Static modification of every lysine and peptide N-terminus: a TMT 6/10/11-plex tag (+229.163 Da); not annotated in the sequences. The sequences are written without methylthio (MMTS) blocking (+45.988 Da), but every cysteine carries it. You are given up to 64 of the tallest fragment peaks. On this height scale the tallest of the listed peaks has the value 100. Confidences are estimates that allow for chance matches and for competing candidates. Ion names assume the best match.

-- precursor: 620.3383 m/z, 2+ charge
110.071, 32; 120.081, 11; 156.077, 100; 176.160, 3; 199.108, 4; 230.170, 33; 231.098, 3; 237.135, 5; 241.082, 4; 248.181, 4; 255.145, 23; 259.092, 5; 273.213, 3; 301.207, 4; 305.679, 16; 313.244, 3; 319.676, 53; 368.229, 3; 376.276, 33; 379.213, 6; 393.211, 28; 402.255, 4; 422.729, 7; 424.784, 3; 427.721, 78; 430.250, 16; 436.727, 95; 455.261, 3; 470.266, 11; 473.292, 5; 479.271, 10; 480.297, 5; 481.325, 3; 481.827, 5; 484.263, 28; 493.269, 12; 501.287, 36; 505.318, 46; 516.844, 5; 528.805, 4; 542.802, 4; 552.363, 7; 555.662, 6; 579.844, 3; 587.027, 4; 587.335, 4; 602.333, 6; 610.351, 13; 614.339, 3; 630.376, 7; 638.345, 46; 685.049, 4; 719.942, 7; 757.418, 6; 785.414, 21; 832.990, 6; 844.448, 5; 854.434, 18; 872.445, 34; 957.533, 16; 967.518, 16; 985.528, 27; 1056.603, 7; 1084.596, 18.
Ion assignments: y1 156.077 | y2 255.145 | y3 368.229 | y4 455.261 | y5 602.333 | b1 301.207 | b2 430.250 | b3 501.287 | b4 638.345 | b4(2+) 319.676 | b5 785.414 | b5(2+) 393.211 | b6 872.445 | b6(2+) 436.727 | b7 985.528 | b7(2+) 493.269 | b8 1084.596 | b8(2+) 542.802 | y2-H2O 237.135 | b6-H2O 854.434 | b6-H2O(2+) 427.721 | b7-H2O 967.518 | b7-H2O(2+) 484.263 | a1 273.213 | a2 402.255 | a3 473.292 | a4 610.351 | a5 757.418 | a6 844.448 | a7 957.533 | a8 1056.603 | Imm-H 110.071 | Imm-F 120.081 | cleaved tag 230.170
Best hit: AEAHFSLVH, very strong
PTMs: only the fixed ones | Calculated monoisotopic mass: 1238.6611 Da | Mass error: +0.8 ppm | Explained intensity: 78% | Measured neutral mass: 1238.662 Da | Cleavage: one end was not made by the enzyme

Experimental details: Sample origin: Mus musculus. The sample: strain: C57BL/6J; material: quadriceps muscle; extract: TiO2 phosphopeptide enrichment (acetyl-lysine flow-through); sex: male; mixed groups: young, aged, aged + Corylin, pooled reference. The proteins underwent trypsin digestion. Instrument = Orbitrap Fusion Lumos.